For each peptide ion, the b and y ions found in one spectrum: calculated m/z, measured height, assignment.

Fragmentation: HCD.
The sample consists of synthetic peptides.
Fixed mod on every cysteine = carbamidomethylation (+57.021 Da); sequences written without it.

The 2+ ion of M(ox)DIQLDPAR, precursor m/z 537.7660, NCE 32
175.119	98	y1+
246.156	6	y2+
263.070	351	b2+
343.209	999	y3+
350.193	9	y6++
376.154	397	b3+
458.236	190	y4+
504.212	60	b4+
571.320	333	y5+
617.296	17	b5+
699.378	599	y6+
812.462	203	y7+
927.489	95	y8+

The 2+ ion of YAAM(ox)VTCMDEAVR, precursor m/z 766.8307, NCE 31
175.119	284	y1+
235.108	268	b2+
306.145	334	b3+
345.224	85	y3+
453.180	89	b4+
474.267	100	y4+
589.294	95	y5+
720.334	85	y6+
880.365	345	y7+
981.413	999	y8+
1080.481	477	y9+

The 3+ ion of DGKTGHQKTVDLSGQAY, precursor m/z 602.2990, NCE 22
182.081	596	y1+
253.118	370	y2+
298.643	6	b6++
301.151	8	b3+
362.672	5	b7++
381.177	15	y3+
402.198	6	b4+
426.720	7	b8++
438.198	13	y4+
477.244	5	b9++
525.230	13	y5+
526.778	25	b10++
584.291	35	b11++
605.309	6	y11++
638.314	7	y6+
640.833	91	b12++
684.349	116	b13++
712.860	88	b14++
724.337	9	b7+
752.873	6	y14++
753.341	5	y7+
776.889	933	b15++
812.408	999	b16++

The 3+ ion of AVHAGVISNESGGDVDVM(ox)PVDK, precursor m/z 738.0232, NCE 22
147.113	60	y1+
171.113	13	b2+
262.140	172	y2+
308.172	40	b3+
352.686	33	y6++
379.209	39	b4+
410.199	20	y7++
425.233	50	b9++
436.230	20	b5+
458.261	767	y4+
459.734	151	y8++
489.754	384	b10++
517.247	28	y9++
533.270	187	b11++
535.299	135	b6+
545.758	44	y10++
561.781	76	b12++
574.269	103	y11++
590.291	79	b13++
605.296	332	y5+
617.785	186	y12++
647.805	717	b14++
648.383	165	b7+
682.306	73	y13++
697.339	295	b15++
704.365	266	y6+
735.415	129	b8+
739.327	36	y14++
754.852	280	b16++
782.843	64	y15++
804.387	175	b17++
819.392	999	y7+
839.385	20	y16++
849.458	128	b9+
877.904	288	b18++
918.460	321	y8+
975.965	55	b20++
978.500	269	b10+
1033.478	158	b21++
1033.487	158	y9+
1065.532	127	b11+
1090.509	180	y10+
1122.554	53	b12+
1147.530	308	y11+
1179.575	28	b13+
1234.562	175	y12+
1294.602	122	b14+
1363.605	32	y13+
1393.671	25	b15+
1607.766	17	b17+

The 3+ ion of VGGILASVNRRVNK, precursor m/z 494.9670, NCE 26
147.113	8	y1+
157.097	92	b2+
214.119	40	b3+
261.156	1	y2+
327.203	37	b4+
440.287	8	b5+
443.272	15	y7++
486.789	23	y8++
511.324	2	b6+
522.307	118	y9++
578.849	377	y10++
635.391	38	y11++
663.902	428	y12++
668.894	4	b13++
692.413	999	y13++

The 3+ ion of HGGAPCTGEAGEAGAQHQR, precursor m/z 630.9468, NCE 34
175.119	137	y1+
195.088	202	b2+
220.622	93	y3++
252.109	160	b3+
290.618	98	b6++
303.178	295	y2+
320.170	82	y5++
323.146	682	b4+
341.142	89	b7++
348.680	164	y6++
384.199	365	y7++
434.174	122	b9++
440.236	325	y3+
469.693	135	b10++
477.231	280	y9++
512.750	254	y10++
568.295	217	y4+
580.230	495	b6+
639.332	269	y5+
656.305	100	y13++
681.277	339	b7+
696.354	958	y6+
738.299	486	b8+
767.391	910	y7+
784.847	374	y15++
848.876	100	y17++
867.341	595	b9+
896.433	259	y8+
938.378	266	b10+
953.455	999	y9+
995.400	223	b11+
1024.492	308	y10+
1124.443	118	b12+
1153.534	156	y11+
1210.556	118	y12+

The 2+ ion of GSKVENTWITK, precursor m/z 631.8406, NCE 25
145.061	24	b2+
147.113	163	y1+
248.160	533	y2+
273.156	282	b3+
361.245	160	y3+
372.224	542	b4+
451.722	15	b8++
501.267	189	b5+
547.324	120	y4+
558.788	60	b10++
559.814	661	y9++
603.330	130	y10++
615.310	43	b6+
648.372	108	y5+
716.357	62	b7+
762.414	290	y6+
891.457	999	y7+
902.437	104	b8+
990.525	915	y8+
1015.521	273	b9+
1116.568	101	b10+
1118.620	35	y9+

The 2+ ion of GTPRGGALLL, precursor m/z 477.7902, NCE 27
132.102	244	y1+
159.076	37	b2+
245.186	186	y2+
355.701	36	b8++
358.270	2	y3+
412.243	33	b9++
526.273	8	b6+
597.310	96	b7+
699.451	3	y7+
710.394	999	b8+
796.504	156	y8+
823.478	430	b9+